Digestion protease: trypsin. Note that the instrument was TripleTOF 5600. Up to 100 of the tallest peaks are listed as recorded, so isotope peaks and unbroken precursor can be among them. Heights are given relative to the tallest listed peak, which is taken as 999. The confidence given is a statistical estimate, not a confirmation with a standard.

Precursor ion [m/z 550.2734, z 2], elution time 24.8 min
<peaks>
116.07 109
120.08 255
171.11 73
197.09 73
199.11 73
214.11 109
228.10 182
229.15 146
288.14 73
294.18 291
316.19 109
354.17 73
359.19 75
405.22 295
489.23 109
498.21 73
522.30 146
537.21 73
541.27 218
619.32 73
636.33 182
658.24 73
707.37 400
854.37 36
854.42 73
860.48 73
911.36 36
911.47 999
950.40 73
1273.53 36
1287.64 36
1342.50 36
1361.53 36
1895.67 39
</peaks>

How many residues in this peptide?
Length: 10 residues.

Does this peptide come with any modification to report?
None.

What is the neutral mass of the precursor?
Multiplying (m/z − 1.00728) by 2 gives a neutral mass of 1098.532 Da.

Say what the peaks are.
* 294.18 = y2 +FK
* 522.30 = y4 +VE
* 636.33 = y5 +N
* 707.37 = y6 +A
* 911.47 = y8 +GF
* 405.22 = y3-H2O
* 619.32 = y5-NH3
* 228.10 = b3-H2O
* 541.27 = precursor-H2O(2+)
* 120.08 = immonium F

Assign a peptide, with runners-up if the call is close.
STGFANVEFK 0.99

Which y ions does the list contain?
y2, y4, y5, y6 and y8.

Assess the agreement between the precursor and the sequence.
The error is -2.1 ppm relative to the theoretical m/z of 550.2746.

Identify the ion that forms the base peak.
At m/z 911.47: y8, corresponding to the last 8 residues (GFANVEFK), charge 1+.